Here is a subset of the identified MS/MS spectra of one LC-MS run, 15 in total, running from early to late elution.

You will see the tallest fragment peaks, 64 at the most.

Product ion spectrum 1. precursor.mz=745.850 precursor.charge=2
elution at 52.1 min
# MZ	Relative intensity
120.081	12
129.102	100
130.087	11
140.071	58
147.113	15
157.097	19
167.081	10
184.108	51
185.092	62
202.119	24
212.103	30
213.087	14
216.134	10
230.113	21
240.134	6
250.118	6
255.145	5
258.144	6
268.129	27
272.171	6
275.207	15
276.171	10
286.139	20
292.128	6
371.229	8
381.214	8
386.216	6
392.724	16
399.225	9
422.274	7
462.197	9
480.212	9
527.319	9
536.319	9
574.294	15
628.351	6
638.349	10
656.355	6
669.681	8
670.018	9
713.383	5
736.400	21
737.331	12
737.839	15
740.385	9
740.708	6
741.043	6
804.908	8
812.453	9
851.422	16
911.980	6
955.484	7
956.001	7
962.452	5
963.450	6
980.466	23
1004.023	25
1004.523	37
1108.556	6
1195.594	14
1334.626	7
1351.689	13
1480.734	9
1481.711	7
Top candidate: NNDFTDRIENPR - good
Fragment matches: 120.08 (immonium F) | 255.15 (y2-NH3) | 272.17 (y2) | 386.22 (y3) | 392.72 (y6(2+)) | 480.21 (b8-NH3(2+)) | 574.29 (y9(2+)) | 628.35 (y5) | 737.33 (precursor-NH3(2+)) | 737.84 (precursor-NH3(2+) 13C)

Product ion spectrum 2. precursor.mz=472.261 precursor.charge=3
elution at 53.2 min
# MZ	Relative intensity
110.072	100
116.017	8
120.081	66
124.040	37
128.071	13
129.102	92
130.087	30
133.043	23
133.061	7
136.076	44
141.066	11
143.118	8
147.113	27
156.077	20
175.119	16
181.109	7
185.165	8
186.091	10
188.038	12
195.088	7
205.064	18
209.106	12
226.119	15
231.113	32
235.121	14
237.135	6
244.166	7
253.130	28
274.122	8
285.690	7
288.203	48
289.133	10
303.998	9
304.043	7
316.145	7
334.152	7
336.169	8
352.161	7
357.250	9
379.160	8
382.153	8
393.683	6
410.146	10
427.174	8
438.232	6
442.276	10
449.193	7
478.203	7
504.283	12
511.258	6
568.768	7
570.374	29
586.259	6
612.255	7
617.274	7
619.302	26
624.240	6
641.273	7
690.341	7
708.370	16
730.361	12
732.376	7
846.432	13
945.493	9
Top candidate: GGINKVNIDTDLR - good
Fragment matches: 175.12 (y1) | 288.20 (y2) | 504.28 (y4) | 619.30 (y5) | 732.38 (y6) | 846.43 (y7) | 945.49 (y8)

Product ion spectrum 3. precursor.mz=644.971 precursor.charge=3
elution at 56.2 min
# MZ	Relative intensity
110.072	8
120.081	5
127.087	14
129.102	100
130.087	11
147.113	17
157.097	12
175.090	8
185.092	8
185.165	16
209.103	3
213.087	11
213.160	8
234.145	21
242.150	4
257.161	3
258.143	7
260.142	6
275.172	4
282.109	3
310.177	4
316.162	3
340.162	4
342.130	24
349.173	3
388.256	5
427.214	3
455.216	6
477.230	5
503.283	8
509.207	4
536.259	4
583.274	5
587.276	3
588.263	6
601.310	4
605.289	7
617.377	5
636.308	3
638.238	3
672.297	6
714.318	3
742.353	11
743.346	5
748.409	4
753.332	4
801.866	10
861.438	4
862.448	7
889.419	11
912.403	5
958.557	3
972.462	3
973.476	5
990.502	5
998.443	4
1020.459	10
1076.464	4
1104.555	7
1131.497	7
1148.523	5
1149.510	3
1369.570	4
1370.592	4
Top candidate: AMKPDEIQMFHQQDSK - firm
Fragment matches: 110.07 (immonium H) | 120.08 (immonium F) | 129.10 (y1-H2O) | 130.09 (y1-NH3) | 147.11 (y1) | 175.09 (y3(2+)) | 234.15 (y2) | 342.13 (int. PDE) | 349.17 (y3) | 455.22 (int. PDEI) | 477.23 (y4) | 583.27 (int. PDEIQ) | 587.28 (y5-H2O) | 588.26 (y5-NH3) | 605.29 (y5) | 672.30 (b6) | 714.32 (int. PDEIQM) | 742.35 (y6) | 753.33 (y12(2+)) | 801.87 (y13(2+)) | 889.42 (y7) | 1020.46 (y8) | 1131.50 (y9-NH3) | 1148.52 (y9)

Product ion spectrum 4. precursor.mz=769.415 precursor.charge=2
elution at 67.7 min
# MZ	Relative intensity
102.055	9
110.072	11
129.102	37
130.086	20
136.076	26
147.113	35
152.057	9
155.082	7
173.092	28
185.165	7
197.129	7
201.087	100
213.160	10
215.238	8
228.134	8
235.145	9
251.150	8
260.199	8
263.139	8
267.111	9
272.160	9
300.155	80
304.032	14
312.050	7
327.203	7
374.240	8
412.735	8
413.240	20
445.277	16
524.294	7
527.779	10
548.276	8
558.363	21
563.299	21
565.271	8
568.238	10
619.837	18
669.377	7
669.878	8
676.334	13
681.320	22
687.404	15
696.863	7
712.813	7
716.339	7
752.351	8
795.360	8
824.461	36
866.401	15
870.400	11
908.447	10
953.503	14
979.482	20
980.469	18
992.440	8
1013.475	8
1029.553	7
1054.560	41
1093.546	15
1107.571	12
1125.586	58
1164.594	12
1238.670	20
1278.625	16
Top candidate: AEVLATEHELANIK - firm
Fragment matches: 102.06 (immonium E) | 110.07 (immonium H) | 129.10 (y1-H2O) | 130.09 (y1-NH3) | 147.11 (y1) | 173.09 (a2) | 185.17 (int. VL-CO) | 201.09 (b2) | 213.16 (int. VL) | 228.13 (int. NI) | 260.20 (y2) | 267.11 (int. EH) | 272.16 (a3) | 300.16 (b3) | 374.24 (y3) | 412.74 (y7(2+)) | 413.24 (b4) | 445.28 (y4) | 527.78 (y9(2+)) | 558.36 (y5) | 563.30 (y10(2+)) | 619.84 (y11(2+)) | 669.38 (y12(2+)) | 669.88 (y12(2+) 13C) | 687.40 (y6) | 824.46 (y7) | 953.50 (y8) | 980.47 (b9) | 1054.56 (y9) | 1093.55 (b10) | 1107.57 (y10-H2O) | 1125.59 (y10) | 1164.59 (b11) | 1238.67 (y11) | 1278.63 (b12)

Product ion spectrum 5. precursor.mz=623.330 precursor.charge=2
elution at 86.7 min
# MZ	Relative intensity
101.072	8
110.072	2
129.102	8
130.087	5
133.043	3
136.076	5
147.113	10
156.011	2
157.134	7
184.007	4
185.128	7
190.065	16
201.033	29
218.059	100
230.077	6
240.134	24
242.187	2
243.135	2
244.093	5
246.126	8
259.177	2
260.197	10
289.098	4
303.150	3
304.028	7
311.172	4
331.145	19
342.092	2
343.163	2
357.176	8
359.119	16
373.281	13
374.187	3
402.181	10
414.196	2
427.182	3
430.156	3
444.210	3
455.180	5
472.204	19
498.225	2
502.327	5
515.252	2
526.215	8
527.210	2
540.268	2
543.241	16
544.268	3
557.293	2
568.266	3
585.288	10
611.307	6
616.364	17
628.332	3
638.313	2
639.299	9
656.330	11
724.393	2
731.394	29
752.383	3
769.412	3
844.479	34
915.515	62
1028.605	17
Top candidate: GC(cam)IAIDNELLK - firm
Fragment matches: 129.10 (y1-H2O) | 130.09 (y1-NH3) | 133.04 (immonium C(cam)) | 147.11 (y1) | 157.13 (int. IA-CO) | 185.13 (int. IA) | 190.07 (a2) | 218.06 (b2) | 230.08 (int. DN) | 242.19 (y2-H2O) | 243.14 (int. EL) | 244.09 (int. NE) | 260.20 (y2) | 303.15 (a3) | 331.15 (b3) | 343.16 (int. IDN) | 357.18 (int. NEL) | 359.12 (int. DNE) | 373.28 (y3) | 374.19 (a4) | 402.18 (b4) | 414.20 (int. AIDN) | 472.20 (int. IDNE) | 502.33 (y4) | 616.36 (y5) | 731.39 (y6) | 844.48 (y7) | 915.52 (y8) | 1028.61 (y9)

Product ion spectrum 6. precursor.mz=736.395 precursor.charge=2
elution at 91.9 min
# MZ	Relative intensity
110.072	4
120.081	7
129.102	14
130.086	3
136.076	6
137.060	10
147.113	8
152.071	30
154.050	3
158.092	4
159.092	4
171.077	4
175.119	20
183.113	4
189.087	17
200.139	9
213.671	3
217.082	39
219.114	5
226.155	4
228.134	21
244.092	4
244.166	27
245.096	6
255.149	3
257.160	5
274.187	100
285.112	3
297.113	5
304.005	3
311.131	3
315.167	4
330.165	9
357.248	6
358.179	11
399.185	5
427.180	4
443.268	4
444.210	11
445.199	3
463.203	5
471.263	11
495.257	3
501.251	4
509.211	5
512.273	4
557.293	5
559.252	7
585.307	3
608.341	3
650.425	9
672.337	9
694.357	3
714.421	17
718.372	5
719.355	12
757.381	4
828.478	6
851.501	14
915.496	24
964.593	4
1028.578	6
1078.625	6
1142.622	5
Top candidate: SELNISNPM(ox)LLPK - firm
Fragment matches: 129.10 (y1-H2O) | 130.09 (y1-NH3) | 147.11 (y1) | 189.09 (a2) | 217.08 (b2) | 226.16 (y2-H2O) | 244.17 (y2) | 315.17 (int. NIS) | 330.17 (b3) | 357.25 (y3) | 358.18 (int. PM(ox)L) | 427.18 (b4-NH3) | 444.21 (b4) | 471.26 (int. PM(ox)LL) | 557.29 (b5) | 650.43 (y6-CH4SO) | 714.42 (y6) | 851.50 (y8-CH4SO) | 915.50 (y8) | 1028.58 (y9) | 1078.63 (y10-CH4SO) | 1142.62 (y10)

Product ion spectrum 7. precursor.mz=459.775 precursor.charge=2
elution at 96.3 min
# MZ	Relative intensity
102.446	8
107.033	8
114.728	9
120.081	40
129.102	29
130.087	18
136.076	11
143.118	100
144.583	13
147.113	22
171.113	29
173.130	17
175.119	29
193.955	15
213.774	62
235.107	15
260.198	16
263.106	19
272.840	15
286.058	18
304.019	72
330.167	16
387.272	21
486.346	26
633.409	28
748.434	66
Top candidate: GIDFVIVR - firm
Fragment matches: 120.08 (immonium F) | 143.12 (a2) | 171.11 (b2) | 175.12 (y1) | 387.27 (y3) | 486.35 (y4) | 633.41 (y5) | 748.43 (y6)

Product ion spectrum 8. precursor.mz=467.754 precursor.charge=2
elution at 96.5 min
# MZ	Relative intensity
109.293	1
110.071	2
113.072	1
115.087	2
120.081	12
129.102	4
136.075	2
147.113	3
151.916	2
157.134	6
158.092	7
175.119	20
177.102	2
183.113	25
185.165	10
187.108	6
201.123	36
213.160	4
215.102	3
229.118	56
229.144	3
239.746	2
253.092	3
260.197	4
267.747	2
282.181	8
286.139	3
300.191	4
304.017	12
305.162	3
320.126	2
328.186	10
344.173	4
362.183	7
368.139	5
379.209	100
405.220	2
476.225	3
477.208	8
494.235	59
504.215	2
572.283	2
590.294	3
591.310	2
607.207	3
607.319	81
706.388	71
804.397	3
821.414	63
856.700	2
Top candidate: LDVLDGFR - firm
Fragment matches: 120.08 (immonium F) | 158.09 (y1-NH3) | 175.12 (y1) | 185.17 (int. VL-CO) | 187.11 (int. DV-CO) | 201.12 (a2) | 213.16 (int. VL) | 215.10 (int. DV) | 229.12 (b2) | 286.14 (int. LDG) | 300.19 (a3) | 305.16 (y2-NH3) | 320.13 (int. DGF) | 328.19 (b3) | 362.18 (y3-NH3) | 379.21 (y3) | 476.23 (y4-H2O) | 477.21 (y4-NH3) | 494.24 (y4) | 590.29 (y5-NH3) | 607.32 (y5) | 706.39 (y6) | 821.41 (y7)

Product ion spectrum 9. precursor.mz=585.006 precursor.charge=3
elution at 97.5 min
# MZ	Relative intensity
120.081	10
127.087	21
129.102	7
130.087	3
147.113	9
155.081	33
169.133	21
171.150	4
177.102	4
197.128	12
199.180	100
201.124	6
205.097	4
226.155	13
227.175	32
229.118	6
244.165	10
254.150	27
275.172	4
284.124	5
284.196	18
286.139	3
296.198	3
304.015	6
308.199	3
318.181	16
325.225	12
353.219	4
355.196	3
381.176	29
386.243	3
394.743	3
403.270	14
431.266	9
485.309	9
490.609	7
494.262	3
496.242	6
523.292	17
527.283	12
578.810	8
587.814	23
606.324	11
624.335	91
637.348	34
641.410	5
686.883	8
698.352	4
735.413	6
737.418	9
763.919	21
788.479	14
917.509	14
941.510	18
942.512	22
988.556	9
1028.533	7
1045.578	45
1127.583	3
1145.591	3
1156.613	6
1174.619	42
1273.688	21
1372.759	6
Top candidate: LLGPVVEGAEFRPLGAK - firm
Fragment matches: 120.08 (immonium F) | 127.09 (int. GP-CO) | 129.10 (y1-H2O) | 130.09 (y1-NH3) | 147.11 (y1) | 155.08 (int. GP) | 169.13 (int. PV-CO) | 197.13 (int. PV) | 199.18 (a2) | 201.12 (y2-NH3) | 227.18 (b2) | 229.12 (int. VE) | 254.15 (int. GPV) | 275.17 (y3) | 284.20 (b3) | 286.14 (int. VEG) | 296.20 (int. PVV) | 353.22 (int. GPVV) | 394.74 (y7(2+)) | 485.31 (y5) | 490.61 (y14(3+)) | 523.29 (y10(2+)) | 578.81 (y11-H2O(2+)) | 587.81 (y11(2+)) | 637.35 (y12(2+)) | 641.41 (y6) | 686.88 (y13(2+)) | 735.41 (y14(2+)) | 763.92 (y15(2+)) | 788.48 (y7) | 988.56 (y9) | 1045.58 (y10) | 1156.61 (y11-H2O) | 1174.62 (y11) | 1273.69 (y12) | 1372.76 (y13)
Likely interfering peptide: LLGFIPPGEPK (2+), giving 244.17 (y2) | 431.27 (b4) | 527.28 (y5) | 624.34 (y6) | 737.42 (y7) | 941.51 (y9)

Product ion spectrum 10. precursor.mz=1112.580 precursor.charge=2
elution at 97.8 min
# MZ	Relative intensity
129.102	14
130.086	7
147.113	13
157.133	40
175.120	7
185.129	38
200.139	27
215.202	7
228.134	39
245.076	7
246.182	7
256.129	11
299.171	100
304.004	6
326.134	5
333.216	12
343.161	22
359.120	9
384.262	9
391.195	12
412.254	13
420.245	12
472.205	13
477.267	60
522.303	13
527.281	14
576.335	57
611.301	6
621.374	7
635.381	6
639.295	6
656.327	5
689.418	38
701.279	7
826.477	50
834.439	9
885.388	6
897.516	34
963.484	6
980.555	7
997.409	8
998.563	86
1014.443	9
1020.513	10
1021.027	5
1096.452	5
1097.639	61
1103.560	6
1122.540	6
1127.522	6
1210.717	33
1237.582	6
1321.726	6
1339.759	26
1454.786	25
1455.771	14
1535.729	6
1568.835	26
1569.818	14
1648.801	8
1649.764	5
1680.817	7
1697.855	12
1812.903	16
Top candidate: AINLDENDELVTAHIVGSSVK - firm
Fragment matches: 129.10 (y1-H2O) | 130.09 (y1-NH3) | 147.11 (y1) | 157.13 (a2) | 185.13 (b2) | 200.14 (int. IN-CO) | 228.13 (int. IN) | 245.08 (int. DE) | 246.18 (y2) | 299.17 (b3) | 333.22 (y3) | 343.16 (int. NLD) | 359.12 (int. DEN) | 384.26 (a4) | 412.25 (b4) | 420.25 (y4) | 472.21 (int. NLDE) | 477.27 (y5) | 527.28 (b5) | 576.34 (y6) | 639.30 (b6-NH3) | 656.33 (b6) | 689.42 (y7) | 826.48 (y8) | 885.39 (b8) | 897.52 (y9) | 963.48 (y18(2+)) | 980.56 (y10-H2O) | 997.41 (b9-NH3) | 998.56 (y10) | 1014.44 (b9) | 1020.51 (y19(2+)) | 1097.64 (y11) | 1103.56 (precursor-H2O(2+)) | 1127.52 (b10) | 1210.72 (y12) | 1339.76 (y13) | 1454.79 (y14) | 1535.73 (b14) | 1568.84 (y15) | 1648.80 (b15) | 1697.86 (y16) | 1812.90 (y17)

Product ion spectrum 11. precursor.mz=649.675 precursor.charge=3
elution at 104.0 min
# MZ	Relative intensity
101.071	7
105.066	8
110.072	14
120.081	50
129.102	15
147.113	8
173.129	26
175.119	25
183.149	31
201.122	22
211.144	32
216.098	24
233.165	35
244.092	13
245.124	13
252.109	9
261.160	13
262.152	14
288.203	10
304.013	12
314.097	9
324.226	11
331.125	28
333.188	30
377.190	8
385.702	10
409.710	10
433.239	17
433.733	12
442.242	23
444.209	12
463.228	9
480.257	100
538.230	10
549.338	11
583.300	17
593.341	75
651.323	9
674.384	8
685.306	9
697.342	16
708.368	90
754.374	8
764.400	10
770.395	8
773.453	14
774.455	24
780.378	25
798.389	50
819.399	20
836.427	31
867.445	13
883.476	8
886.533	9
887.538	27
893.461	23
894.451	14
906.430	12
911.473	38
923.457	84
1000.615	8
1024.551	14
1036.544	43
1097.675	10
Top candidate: LFNAHNTILSQDIFASR - firm
Fragment matches: 101.07 (immonium Q) | 110.07 (immonium H) | 120.08 (immonium F) | 175.12 (y1) | 216.10 (int. NT) | 233.17 (a2) | 244.09 (int. QD) | 245.12 (y2-NH3) | 252.11 (int. HN) | 261.16 (b2) | 262.15 (y2) | 331.13 (int. SQD) | 333.19 (y3) | 409.71 (y7-H2O(2+)) | 444.21 (int. LSQD) | 463.23 (y4-NH3) | 480.26 (y4) | 583.30 (b5) | 593.34 (y5) | 697.34 (b6) | 708.37 (y6) | 770.40 (a7) | 780.38 (b7-H2O) | 798.39 (b7) | 819.40 (y7-NH3) | 836.43 (y7) | 883.48 (a8) | 893.46 (b8-H2O) | 894.45 (b8-NH3) | 906.43 (y8-NH3) | 911.47 (b8) | 923.46 (y8) | 1024.55 (b9) | 1036.54 (y9)
Likely interfering peptide: SIPLIVQISQAK (2+), giving 147.11 (y1) | 201.12 (b2) | 433.24 (y4) | 674.38 (y6) | 773.45 (y7) | 886.53 (y8)

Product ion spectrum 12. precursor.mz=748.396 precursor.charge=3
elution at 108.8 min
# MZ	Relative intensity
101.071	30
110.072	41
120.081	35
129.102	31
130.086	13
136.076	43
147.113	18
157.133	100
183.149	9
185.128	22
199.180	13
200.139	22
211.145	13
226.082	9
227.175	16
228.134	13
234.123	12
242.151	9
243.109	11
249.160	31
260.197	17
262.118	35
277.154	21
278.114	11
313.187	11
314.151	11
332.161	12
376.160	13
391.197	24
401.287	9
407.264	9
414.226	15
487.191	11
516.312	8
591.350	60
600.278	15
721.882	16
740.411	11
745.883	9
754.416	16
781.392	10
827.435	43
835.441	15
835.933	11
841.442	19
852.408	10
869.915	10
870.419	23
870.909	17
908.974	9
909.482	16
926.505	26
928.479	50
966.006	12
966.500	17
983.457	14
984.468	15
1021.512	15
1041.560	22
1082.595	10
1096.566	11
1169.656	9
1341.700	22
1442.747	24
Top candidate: ALQNFNITGDKLSSYPSFIK - firm
Fragment matches: 101.07 (immonium Q) | 120.08 (immonium F) | 129.10 (y1-H2O) | 130.09 (y1-NH3) | 136.08 (immonium Y) | 147.11 (y1) | 157.13 (a2) | 185.13 (b2) | 200.14 (int. NI-CO) | 228.13 (int. NI) | 234.12 (int. NF-CO) | 242.15 (int. LQ) | 243.11 (int. QN) | 260.20 (y2) | 262.12 (int. NF) | 313.19 (b3) | 314.15 (int. PSF-H2O) | 332.16 (int. PSF) | 376.16 (int. NFN) | 407.26 (y3) | 591.35 (y5) | 721.88 (y13(2+)) | 754.42 (y6) | 835.44 (y15(2+)) | 841.44 (y7) | 908.97 (y16(2+)) | 909.48 (y16(2+) 13C) | 928.48 (y8) | 966.01 (y17(2+)) | 966.50 (y17(2+) 13C) | 1021.51 (y18-NH3(2+)) | 1041.56 (y9) | 1169.66 (y10) | 1341.70 (y12) | 1442.75 (y13)
Likely interfering peptide: ILVHENEFIHAGEAMTDGVVSSHDILR (4+), giving 227.18 (b2) | 401.29 (y3) | 516.31 (y4) | 827.44 (y7) | 926.51 (y8) | 1082.60 (y10)

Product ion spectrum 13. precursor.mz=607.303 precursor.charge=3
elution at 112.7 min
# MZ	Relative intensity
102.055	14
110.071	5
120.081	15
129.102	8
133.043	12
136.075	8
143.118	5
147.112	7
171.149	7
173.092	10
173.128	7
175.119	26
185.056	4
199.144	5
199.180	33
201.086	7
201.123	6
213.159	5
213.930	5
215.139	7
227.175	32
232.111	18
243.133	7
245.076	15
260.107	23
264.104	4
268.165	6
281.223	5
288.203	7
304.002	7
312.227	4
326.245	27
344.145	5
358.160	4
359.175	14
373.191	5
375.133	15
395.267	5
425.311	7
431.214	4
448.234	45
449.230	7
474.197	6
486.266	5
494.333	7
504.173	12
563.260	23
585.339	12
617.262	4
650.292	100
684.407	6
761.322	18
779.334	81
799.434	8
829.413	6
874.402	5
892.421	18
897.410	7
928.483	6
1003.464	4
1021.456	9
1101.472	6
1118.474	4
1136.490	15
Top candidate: ILVVC(cam)VDELESDC(cam)LR - firm
Fragment matches: 102.06 (immonium E) | 133.04 (immonium C(cam)) | 171.15 (int. VV-CO) | 175.12 (y1) | 199.14 (int. VV) | 199.18 (a2) | 213.16 (int. LV) | 215.14 (int. EL-CO) | 227.18 (b2) | 232.11 (int. VC(cam)-CO) | 243.13 (int. EL) | 245.08 (int. DE) | 260.11 (int. VC(cam)) | 288.20 (y2) | 312.23 (int. LVV) | 326.25 (b3) | 344.15 (int. VDE) | 358.16 (int. DEL) | 359.18 (int. VVC(cam)) | 375.13 (int. C(cam)VD) | 425.31 (b4) | 448.23 (y3) | 504.17 (int. C(cam)VDE) | 563.26 (y4) | 585.34 (b5) | 650.29 (y5) | 684.41 (b6) | 761.32 (y6-H2O) | 779.33 (y6) | 799.43 (b7) | 874.40 (y7-H2O) | 892.42 (y7) | 928.48 (b8) | 1021.46 (y8) | 1118.47 (y9-H2O) | 1136.49 (y9)

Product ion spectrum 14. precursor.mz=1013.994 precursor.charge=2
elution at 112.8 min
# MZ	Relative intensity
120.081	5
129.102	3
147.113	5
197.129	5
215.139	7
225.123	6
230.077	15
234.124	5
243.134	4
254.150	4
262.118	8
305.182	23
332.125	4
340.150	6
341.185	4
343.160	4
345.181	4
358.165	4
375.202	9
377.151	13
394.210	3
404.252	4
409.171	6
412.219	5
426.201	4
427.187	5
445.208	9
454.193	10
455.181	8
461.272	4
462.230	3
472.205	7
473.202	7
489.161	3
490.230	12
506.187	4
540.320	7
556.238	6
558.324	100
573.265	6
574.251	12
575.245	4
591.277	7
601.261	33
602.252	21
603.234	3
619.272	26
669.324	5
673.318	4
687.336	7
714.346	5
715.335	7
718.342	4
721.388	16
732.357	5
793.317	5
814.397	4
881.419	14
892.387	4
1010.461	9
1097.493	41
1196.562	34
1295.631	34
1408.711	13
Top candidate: ELDNFIVVSEC(cam)YPGVSAK - firm
Fragment matches: 120.08 (immonium F) | 129.10 (y1-H2O) | 147.11 (y1) | 215.14 (a2) | 225.12 (b2-H2O) | 230.08 (int. DN) | 234.12 (int. NF-CO) | 243.13 (b2) | 254.15 (int. PGV) | 262.12 (int. NF) | 305.18 (y3) | 340.15 (b3-H2O) | 341.19 (int. PGVS) | 343.16 (int. LDN) | 358.17 (b3) | 375.20 (int. NFI) | 404.25 (y4) | 412.22 (int. PGVSA) | 454.19 (b4-H2O) | 455.18 (b4-NH3) | 461.27 (y5) | 472.21 (b4) | 490.23 (int. LDNF) | 558.32 (y6) | 591.28 (a5) | 601.26 (b5-H2O) | 602.25 (b5-NH3) | 619.27 (b5) | 714.35 (b6-H2O) | 715.34 (b6-NH3) | 721.39 (y7) | 732.36 (b6) | 814.40 (b7-NH3) | 881.42 (y8) | 1010.46 (y9) | 1097.49 (y10) | 1196.56 (y11) | 1295.63 (y12) | 1408.71 (y13)

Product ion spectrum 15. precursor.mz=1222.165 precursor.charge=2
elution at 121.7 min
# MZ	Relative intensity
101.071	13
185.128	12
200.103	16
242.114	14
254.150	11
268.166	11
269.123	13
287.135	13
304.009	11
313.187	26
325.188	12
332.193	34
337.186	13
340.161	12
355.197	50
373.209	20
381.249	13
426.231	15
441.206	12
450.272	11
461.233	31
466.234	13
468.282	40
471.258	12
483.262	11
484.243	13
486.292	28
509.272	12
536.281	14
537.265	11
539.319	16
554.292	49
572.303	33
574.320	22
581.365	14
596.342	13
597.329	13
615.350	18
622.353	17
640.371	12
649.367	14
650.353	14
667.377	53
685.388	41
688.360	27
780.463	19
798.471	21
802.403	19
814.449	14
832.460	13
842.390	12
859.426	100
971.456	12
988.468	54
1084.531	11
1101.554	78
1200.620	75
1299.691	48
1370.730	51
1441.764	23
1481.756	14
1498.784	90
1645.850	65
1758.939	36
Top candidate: IAQSATLLFGAAVVLEGNNLENAK - firm
Fragment matches: 101.07 (immonium Q) | 185.13 (b2) | 200.10 (int. AQ) | 269.12 (int. AQS-H2O) | 287.14 (int. AQS) | 313.19 (b3) | 332.19 (y3) | 373.21 (int. SATL) | 461.23 (y4) | 471.26 (b5) | 554.29 (b6-H2O) | 572.30 (b6) | 574.32 (y5) | 650.35 (y12(2+)) | 667.38 (b7-H2O) | 685.39 (b7) | 688.36 (y6) | 780.46 (b8-H2O) | 798.47 (b8) | 802.40 (y7) | 859.43 (y8) | 988.47 (y9) | 1084.53 (y10-NH3) | 1101.55 (y10) | 1200.62 (y11) | 1299.69 (y12) | 1370.73 (y13) | 1441.76 (y14) | 1481.76 (y15-NH3) | 1498.78 (y15) | 1645.85 (y16) | 1758.94 (y17)

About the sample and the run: Organism of origin: Helicobacter cinaedi CCUG 18818 = ATCC BAA-847. Recorded for this sample: strain: ATCC BAA-847. Protein digestion was performed with trypsin. Tandem mass spectra were obtained on Q Exactive HF.